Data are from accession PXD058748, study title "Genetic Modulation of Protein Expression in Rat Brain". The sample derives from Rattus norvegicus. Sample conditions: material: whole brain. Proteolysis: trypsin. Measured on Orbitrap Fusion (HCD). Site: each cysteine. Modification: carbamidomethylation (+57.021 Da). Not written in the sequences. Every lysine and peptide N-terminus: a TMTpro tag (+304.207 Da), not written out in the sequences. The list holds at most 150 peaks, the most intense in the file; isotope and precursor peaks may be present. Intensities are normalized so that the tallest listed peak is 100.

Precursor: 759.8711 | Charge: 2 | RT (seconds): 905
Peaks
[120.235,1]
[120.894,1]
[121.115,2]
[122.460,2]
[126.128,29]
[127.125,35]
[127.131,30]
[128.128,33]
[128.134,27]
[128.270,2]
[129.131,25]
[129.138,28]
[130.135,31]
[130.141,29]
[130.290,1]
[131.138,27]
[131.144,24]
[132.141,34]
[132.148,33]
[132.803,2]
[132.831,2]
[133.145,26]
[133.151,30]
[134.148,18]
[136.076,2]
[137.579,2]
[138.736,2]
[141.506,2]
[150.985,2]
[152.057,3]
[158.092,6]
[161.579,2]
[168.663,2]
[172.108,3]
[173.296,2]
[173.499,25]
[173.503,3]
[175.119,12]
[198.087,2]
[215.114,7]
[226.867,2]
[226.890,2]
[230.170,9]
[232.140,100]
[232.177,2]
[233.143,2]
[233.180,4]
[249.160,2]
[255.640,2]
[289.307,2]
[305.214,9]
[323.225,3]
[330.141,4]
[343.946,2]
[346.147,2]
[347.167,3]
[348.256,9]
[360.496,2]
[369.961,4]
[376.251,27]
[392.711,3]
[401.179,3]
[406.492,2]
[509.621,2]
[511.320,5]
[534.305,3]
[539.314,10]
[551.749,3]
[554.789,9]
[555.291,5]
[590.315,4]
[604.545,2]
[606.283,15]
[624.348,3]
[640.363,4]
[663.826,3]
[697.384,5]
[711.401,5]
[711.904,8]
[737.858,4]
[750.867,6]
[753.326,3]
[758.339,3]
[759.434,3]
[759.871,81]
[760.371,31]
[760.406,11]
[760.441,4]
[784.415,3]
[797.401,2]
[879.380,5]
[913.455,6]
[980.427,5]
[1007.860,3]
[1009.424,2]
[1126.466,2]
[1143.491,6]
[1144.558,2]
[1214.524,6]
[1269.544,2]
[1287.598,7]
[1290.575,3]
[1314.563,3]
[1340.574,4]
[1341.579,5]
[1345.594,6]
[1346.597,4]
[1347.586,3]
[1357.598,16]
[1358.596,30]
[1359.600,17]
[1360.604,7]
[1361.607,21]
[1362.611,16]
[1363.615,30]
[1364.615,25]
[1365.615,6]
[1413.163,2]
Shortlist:
1. AYTGSESTADGR - confident
Modified residues: only the fixed ones
Formula: C56[13C]7H100N16[15N]2O25
Monoisotopic mass: 1517.7283 Da
Mass error: -0.4 ppm
Explained intensity: 68%
Stretches of unproven order: S7-A9
Peak annotations: 175.12 y(1)+ | 232.14 y(2)+ | 347.17 y(3)+ | 606.28 y(6)+ | 879.38 y(9)+ | 980.43 y(10)+ | 1143.49 y(11)+ | 376.25 b(1)+ | 539.31 b(2)+ | 640.36 b(3)+ | 697.38 b(4)+ | 784.42 b(5)+ | 913.46 b(6)+ | 1287.60 b(10)+ | 158.09 y(1)-NH3+ | 215.11 y(2)-NH3+ | 330.14 y(3)-NH3+ | 401.18 y(4)-NH3+ | 1126.47 y(11)-NH3+ | 348.26 a(1)+ | 511.32 a(2)+ | 750.87 prec-H2O++ | 759.87 prec++ | 136.08 immonium Y | 305.21 cleaved tag | 126.13 tag reporter | 127.13 tag reporter | 127.13 tag reporter | 128.13 tag reporter | 128.13 tag reporter | 129.13 tag reporter | 129.14 tag reporter | 130.14 tag reporter | 130.14 tag reporter | 131.14 tag reporter | 131.14 tag reporter | 132.14 tag reporter | 132.15 tag reporter | 133.15 tag reporter | 133.15 tag reporter | 134.15 tag reporter | 233.14 y(2)+ isotope | 760.37 prec++ isotope